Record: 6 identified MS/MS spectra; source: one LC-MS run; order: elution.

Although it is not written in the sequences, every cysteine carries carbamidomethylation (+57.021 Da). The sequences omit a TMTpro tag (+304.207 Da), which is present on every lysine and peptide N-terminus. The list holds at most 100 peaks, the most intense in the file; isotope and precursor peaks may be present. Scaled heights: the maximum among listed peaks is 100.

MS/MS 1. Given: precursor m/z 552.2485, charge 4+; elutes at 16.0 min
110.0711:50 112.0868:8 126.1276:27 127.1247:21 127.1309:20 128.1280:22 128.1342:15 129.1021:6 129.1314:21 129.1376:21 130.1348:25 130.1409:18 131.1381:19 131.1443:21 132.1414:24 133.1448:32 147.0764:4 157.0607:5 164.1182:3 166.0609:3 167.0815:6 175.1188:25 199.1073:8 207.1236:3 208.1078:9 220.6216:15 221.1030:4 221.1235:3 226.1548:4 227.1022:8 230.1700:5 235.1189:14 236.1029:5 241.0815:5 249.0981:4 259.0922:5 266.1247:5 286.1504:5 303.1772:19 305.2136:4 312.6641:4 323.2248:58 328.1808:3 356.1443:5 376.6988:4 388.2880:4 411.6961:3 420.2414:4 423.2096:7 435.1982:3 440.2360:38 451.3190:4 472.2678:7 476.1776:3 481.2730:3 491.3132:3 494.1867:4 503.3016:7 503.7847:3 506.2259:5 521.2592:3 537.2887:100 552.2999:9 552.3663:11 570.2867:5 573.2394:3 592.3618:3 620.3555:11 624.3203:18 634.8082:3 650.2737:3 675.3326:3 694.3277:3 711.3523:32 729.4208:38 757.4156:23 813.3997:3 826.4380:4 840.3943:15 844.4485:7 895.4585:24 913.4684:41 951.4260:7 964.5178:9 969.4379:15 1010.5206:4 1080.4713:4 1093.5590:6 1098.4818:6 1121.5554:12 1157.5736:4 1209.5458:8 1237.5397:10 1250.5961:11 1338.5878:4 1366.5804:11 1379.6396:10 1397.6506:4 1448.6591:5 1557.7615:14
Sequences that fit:
1. VSEHSS[+79.9663]PEEESSPHQR (confidence 0.95)
2. VSEHS[+79.9663]SPEEESSPHQR (confidence 0.05)
Theoretical neutral mass: 2204.9660 Da
Precursor mass error: -0.5 ppm
Matched intensity: 75%
Bond coverage: 14 of 15
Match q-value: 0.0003
Protein match: Protein phosphatase 1 regulatory subunit 1B (Ppp1r1b, Q6J4I0)
Marked peaks for the first candidate:
  110.0711 imm(H)
  112.0868 imm(R-NH3)
  126.1276 tag reporter
  127.1247 tag reporter
  127.1309 tag reporter
  128.1280 tag reporter
  128.1342 tag reporter
  129.1314 tag reporter
  129.1376 tag reporter
  130.1348 tag reporter
  130.1409 tag reporter
  131.1381 tag reporter
  131.1443 tag reporter
  132.1414 tag reporter
  133.1448 tag reporter
  175.1188 y1
  199.1073 internal PE-CO
  207.1236 internal PH-CO
  220.6216 y3^2
  221.1235 y3^2 13C
  227.1022 internal PE
  235.1189 internal PH
  241.0815 internal EE-H2O
  259.0922 internal EE
  266.1247 internal HQ
  286.1504 y2-NH3
  303.1772 y2
  305.2136 cleaved tag
  312.6641 y5^2
  356.1443 internal PEE
  411.6961 y7-H2O^2
  423.2096 y3-NH3
  440.2360 y3
  491.3132 b2
  506.2259 b6^2
  537.2887 y4
  570.2867 b8-H3PO4^2
  592.3618 a3
  620.3555 b3
  624.3203 y5
  634.8082 b9-H3PO4^2
  694.3277 y6-NH3
  711.3523 y6
  729.4208 a4
  757.4156 b4
  826.4380 b5-H2O
  840.3943 y7
  844.4485 b5
  913.4684 b6-H3PO4
  951.4260 y8-H2O
  969.4379 y8
  1010.5206 b7-H3PO4
  1080.4713 y9-H2O
  1098.4818 y9
  1209.5458 a8
  1237.5397 b8
  1338.5878 a9
  1366.5804 b9
  1397.6506 b10-H3PO4

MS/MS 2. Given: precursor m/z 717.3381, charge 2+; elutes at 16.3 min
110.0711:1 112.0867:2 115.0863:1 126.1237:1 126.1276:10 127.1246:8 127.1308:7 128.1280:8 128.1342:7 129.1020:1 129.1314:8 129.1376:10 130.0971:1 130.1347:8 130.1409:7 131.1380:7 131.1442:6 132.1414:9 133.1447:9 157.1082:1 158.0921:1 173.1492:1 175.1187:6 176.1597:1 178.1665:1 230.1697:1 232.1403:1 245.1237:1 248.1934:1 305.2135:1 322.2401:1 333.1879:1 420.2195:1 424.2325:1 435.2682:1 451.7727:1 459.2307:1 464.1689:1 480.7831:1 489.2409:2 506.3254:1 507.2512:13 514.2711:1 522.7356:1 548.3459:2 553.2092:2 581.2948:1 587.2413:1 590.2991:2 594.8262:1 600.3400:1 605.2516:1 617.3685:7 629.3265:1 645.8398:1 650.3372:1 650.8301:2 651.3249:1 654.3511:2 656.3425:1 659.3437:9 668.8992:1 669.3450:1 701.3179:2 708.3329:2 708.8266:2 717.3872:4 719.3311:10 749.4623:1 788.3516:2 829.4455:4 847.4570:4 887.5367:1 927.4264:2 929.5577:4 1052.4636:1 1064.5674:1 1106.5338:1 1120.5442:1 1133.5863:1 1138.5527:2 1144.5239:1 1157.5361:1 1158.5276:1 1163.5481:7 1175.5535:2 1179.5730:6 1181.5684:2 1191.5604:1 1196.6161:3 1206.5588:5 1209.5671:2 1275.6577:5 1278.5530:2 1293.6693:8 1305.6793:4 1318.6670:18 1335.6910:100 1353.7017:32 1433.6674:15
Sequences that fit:
1. SRS[+79.9663]PDSSASR (confidence 0.90)
Theoretical neutral mass: 1432.6632 Da
Precursor mass error: -1.1 ppm
Matched intensity: 41%
Bond coverage: 6 of 9
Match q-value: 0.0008
Protein match: Apoptotic chromatin condensation inducer in the nucleus (Acin1, E9PST5)
Marked peaks:
  112.0867 imm(R-NH3)
  126.1237 tag reporter
  126.1276 tag reporter
  127.1246 tag reporter
  127.1308 tag reporter
  128.1280 tag reporter
  128.1342 tag reporter
  129.1314 tag reporter
  129.1376 tag reporter
  130.1347 tag reporter
  130.1409 tag reporter
  131.1380 tag reporter
  131.1442 tag reporter
  132.1414 tag reporter
  133.1447 tag reporter
  157.1082 y1-H2O
  158.0921 y1-NH3
  175.1187 y1
  245.1237 y2-NH3
  305.2135 cleaved tag
  333.1879 y3
  420.2195 y4
  489.2409 y5-H2O
  507.2512 y5
  548.3459 b2
  581.2948 b9-H3PO4^2
  605.2516 y6-NH3
  617.3685 b3-H3PO4
  701.3179 y7-H2O
  708.3329 precursor-H2O^2
  708.8266 precursor-NH3^2
  719.3311 y7
  788.3516 y8-H3PO4
  829.4455 b5-H3PO4
  927.4264 b5
  1433.6674 precursor

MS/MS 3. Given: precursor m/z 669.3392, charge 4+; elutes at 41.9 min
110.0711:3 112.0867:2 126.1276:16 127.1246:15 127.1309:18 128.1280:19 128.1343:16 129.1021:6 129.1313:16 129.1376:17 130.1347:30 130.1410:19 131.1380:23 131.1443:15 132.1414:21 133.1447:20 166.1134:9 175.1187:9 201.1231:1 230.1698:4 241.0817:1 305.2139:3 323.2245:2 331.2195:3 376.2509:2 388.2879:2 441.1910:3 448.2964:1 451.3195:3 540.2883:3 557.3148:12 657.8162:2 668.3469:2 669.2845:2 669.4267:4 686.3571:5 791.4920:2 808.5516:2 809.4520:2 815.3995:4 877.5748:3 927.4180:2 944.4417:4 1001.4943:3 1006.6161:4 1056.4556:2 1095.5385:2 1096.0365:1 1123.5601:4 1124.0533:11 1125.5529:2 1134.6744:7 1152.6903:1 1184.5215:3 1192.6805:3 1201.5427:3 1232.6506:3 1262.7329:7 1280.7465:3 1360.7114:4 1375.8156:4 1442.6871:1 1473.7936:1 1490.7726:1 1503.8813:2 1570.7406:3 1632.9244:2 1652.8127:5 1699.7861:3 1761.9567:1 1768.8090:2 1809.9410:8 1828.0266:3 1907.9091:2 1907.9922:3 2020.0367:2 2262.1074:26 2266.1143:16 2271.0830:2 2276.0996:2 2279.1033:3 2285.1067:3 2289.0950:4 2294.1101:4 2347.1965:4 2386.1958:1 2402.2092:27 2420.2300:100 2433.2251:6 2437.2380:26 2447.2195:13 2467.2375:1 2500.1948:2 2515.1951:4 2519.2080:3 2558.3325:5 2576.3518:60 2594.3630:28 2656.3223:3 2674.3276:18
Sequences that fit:
1. AKS[+79.9663]EQQLQEEEEPERR (confidence 0.99)
Theoretical neutral mass: 2673.3256 Da
Precursor mass error: +0.8 ppm
Matched intensity: 47%
Bond coverage: 13 of 15
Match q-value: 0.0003
Protein match: RalA-binding protein 1 (Ralbp1, Q62796)
Marked peaks:
  112.0867 imm(R-NH3)
  126.1276 tag reporter
  127.1246 tag reporter
  127.1309 tag reporter
  128.1280 tag reporter
  128.1343 tag reporter
  129.1313 tag reporter
  129.1376 tag reporter
  130.1347 tag reporter
  130.1410 tag reporter
  131.1380 tag reporter
  131.1443 tag reporter
  132.1414 tag reporter
  133.1447 tag reporter
  166.1134 y2^2
  175.1187 y1
  305.2139 cleaved tag
  331.2195 y2
  376.2509 b1
  540.2883 y4-NH3
  557.3148 y4
  657.8162 y10^2
  686.3571 y5
  808.5516 b2
  815.3995 y6
  877.5748 b3-H3PO4
  927.4180 y7-NH3
  944.4417 y7
  1006.6161 b4-H3PO4
  1056.4556 y8-NH3
  1134.6744 b5-H3PO4
  1184.5215 y9-NH3
  1201.5427 y9
  1232.6506 b5
  1262.7329 b6-H3PO4
  1360.7114 b6
  1375.8156 b7-H3PO4
  1442.6871 y11
  1473.7936 b7
  1503.8813 b8-H3PO4
  1570.7406 y12
  1632.9244 b9-H3PO4
  1699.7861 y13
  1761.9567 b10-H3PO4
  1768.8090 y14-H3PO4
  2020.0367 b12-H3PO4
  2674.3276 precursor

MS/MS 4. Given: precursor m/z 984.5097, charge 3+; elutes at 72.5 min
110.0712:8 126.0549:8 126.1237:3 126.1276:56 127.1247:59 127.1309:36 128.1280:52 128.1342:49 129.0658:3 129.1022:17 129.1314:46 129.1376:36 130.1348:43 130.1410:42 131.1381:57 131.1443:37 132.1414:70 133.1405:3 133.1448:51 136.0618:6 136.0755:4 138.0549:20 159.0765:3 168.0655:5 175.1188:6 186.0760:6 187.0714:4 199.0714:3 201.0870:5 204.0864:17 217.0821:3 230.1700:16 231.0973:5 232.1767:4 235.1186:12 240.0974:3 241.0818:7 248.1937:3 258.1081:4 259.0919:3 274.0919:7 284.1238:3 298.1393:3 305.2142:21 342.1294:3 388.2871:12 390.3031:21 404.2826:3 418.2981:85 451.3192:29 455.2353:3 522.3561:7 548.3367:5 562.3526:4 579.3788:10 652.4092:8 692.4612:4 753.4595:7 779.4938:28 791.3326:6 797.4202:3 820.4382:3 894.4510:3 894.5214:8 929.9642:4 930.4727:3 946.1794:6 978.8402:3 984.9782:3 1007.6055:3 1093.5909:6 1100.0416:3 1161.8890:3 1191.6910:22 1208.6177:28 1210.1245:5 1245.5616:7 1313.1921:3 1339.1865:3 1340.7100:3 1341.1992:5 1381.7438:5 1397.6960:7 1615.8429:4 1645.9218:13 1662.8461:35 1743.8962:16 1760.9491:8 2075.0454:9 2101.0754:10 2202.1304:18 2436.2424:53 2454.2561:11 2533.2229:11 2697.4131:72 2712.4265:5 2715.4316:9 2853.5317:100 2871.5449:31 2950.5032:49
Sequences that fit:
1. LPHTGPADDGATRS[+79.9663]PSIDSIQK (confidence 0.98)
Theoretical neutral mass: 2950.5047 Da
Precursor mass error: +0.9 ppm
Matched intensity: 68%
Bond coverage: 14 of 21
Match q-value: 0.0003
Protein match: Plakophilin 4 (Pkp4, F1M2K6)
Marked peaks:
  110.0712 imm(H)
  126.1237 tag reporter
  126.1276 tag reporter
  127.1247 tag reporter
  127.1309 tag reporter
  128.1280 tag reporter
  128.1342 tag reporter
  129.0658 internal GA
  129.1314 tag reporter
  129.1376 tag reporter
  130.1348 tag reporter
  130.1410 tag reporter
  131.1381 tag reporter
  131.1443 tag reporter
  132.1414 tag reporter
  133.1405 tag reporter
  133.1448 tag reporter
  159.0765 internal TG
  187.0714 internal AD
  235.1186 internal PH
  284.1238 internal PAD
  305.2142 cleaved tag
  390.3031 a1
  418.2981 b1
  451.3192 y1
  562.3526 y2-NH3
  579.3788 y2
  652.4092 b3
  692.4612 y3
  753.4595 b4
  779.4938 y4
  797.4202 b13^2
  894.5214 y5
  929.9642 y14^2
  930.4727 y14^2 13C
  978.8402 precursor-NH3^3
  1007.6055 y6
  1093.5909 b8
  1100.0416 y18^2
  1191.6910 y8
  1208.6177 b9
  1615.8429 y11
  1645.9218 y13-H3PO4
  1662.8461 b14-H3PO4
  1743.8962 y13
  1760.9491 y14-H3PO4
  2075.0454 b18-H3PO4
  2101.0754 y18-H3PO4
  2202.1304 y19-H3PO4
  2436.2424 y21-H3PO4

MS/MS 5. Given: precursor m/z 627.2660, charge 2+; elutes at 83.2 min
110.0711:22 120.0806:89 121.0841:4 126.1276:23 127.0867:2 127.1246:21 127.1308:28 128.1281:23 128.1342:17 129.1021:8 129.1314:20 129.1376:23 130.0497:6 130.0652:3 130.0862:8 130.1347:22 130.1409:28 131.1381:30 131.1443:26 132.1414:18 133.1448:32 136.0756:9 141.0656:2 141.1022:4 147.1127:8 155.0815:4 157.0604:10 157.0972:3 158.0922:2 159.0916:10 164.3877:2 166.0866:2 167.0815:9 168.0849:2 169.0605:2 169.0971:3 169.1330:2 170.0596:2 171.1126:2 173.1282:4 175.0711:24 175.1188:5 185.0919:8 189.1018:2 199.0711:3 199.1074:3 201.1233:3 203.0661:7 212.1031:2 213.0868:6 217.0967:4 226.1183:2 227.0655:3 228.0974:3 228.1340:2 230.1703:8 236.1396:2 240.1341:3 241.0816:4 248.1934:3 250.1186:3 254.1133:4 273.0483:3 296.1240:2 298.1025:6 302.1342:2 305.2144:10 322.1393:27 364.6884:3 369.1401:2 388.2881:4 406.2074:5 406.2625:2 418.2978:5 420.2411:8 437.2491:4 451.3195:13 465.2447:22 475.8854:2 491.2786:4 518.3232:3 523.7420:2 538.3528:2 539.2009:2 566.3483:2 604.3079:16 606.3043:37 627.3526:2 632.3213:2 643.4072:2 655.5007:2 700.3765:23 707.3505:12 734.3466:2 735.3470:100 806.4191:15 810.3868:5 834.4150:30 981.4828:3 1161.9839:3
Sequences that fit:
1. DADEVFS[+79.9663]S (confidence 0.90)
2. DADEVFSS[+79.9663] (confidence 0.05)
Theoretical neutral mass: 1252.5185 Da
Precursor mass error: -0.9 ppm
Matched intensity: 66%
Bond coverage: 6 of 7
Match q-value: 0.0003
Marked peaks for the first candidate:
  120.0806 imm(F)
  121.0841 imm(F) 13C
  126.1276 tag reporter
  127.1246 tag reporter
  127.1308 tag reporter
  128.1281 tag reporter
  128.1342 tag reporter
  129.1314 tag reporter
  129.1376 tag reporter
  130.1347 tag reporter
  130.1409 tag reporter
  131.1381 tag reporter
  131.1443 tag reporter
  132.1414 tag reporter
  133.1448 tag reporter
  175.0711 y2-H3PO4
  273.0483 y2
  305.2144 cleaved tag
  322.1393 y3-H3PO4
  420.2411 b1
  491.2786 b2
  606.3043 b3
  707.3505 a4
  735.3470 b4
  806.4191 a5
  834.4150 b5
  981.4828 b6

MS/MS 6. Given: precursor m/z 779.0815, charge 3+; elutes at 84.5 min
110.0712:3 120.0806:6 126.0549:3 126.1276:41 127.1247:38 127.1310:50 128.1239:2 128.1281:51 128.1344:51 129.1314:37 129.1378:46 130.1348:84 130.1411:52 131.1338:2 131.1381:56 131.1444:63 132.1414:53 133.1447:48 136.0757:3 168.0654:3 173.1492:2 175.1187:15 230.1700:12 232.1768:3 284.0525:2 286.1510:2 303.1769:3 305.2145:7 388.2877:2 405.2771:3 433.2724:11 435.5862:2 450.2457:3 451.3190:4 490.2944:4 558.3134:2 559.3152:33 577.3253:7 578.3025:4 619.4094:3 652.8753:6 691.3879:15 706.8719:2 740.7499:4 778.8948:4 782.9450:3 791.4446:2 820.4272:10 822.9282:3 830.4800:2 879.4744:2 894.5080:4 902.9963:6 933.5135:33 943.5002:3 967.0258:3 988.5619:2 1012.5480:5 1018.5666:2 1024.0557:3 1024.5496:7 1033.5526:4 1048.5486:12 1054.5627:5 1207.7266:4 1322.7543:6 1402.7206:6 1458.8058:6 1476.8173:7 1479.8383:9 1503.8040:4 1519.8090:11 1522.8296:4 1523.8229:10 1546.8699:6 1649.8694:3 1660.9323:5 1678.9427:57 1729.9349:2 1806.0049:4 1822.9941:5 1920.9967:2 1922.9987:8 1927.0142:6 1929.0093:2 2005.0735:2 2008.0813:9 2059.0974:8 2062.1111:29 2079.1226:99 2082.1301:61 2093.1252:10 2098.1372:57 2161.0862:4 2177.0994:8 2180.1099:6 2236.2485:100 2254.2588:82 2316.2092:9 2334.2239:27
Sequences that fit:
1. QGS[+79.9663]PTKDIELQFQR (confidence 0.90)
2. QGSPT[+79.9663]KDIELQFQR (confidence 0.05)
Theoretical neutral mass: 2334.2230 Da
Precursor mass error: -0.1 ppm
Matched intensity: 57%
Bond coverage: 12 of 13
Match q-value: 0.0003
Protein match: TIAM Rac1 associated GEF 2 (Tiam2, D3ZMS5)
Marked peaks for the first candidate:
  120.0806 imm(F)
  126.1276 tag reporter
  127.1247 tag reporter
  127.1310 tag reporter
  128.1239 tag reporter
  128.1281 tag reporter
  128.1344 tag reporter
  129.1314 tag reporter
  129.1378 tag reporter
  130.1348 tag reporter
  130.1411 tag reporter
  131.1338 tag reporter
  131.1381 tag reporter
  131.1444 tag reporter
  132.1414 tag reporter
  133.1447 tag reporter
  175.1187 y1
  286.1510 y2-NH3
  303.1769 y2
  305.2145 cleaved tag
  405.2771 a1
  433.2724 b1
  450.2457 y3
  490.2944 b2
  559.3152 b3-H3PO4
  578.3025 y4
  652.8753 b7-H3PO4^2
  691.3879 y5
  791.4446 y10^2
  820.4272 y6
  822.9282 b9^2
  830.4800 b10-H3PO4^2
  879.4744 b10^2
  894.5080 b11-H3PO4^2
  902.9963 y13-H3PO4^2
  933.5135 y7
  943.5002 b11^2
  988.5619 internal PTKDIE
  1048.5486 y8
  1402.7206 b7
  1546.8699 b9-H3PO4
  1660.9323 y11-H2O
  1678.9427 y11

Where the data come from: Organism(s): Rattus norvegicus. Sample details: material: hippocampus; time: young adult (8 weeks old at start); extract: phosphopeptide enrichment; tmt mix: ethanol gavage and water gavage rats; fraction: 3. Digestion protease: trypsin. The measurements were made on Q Exactive HF.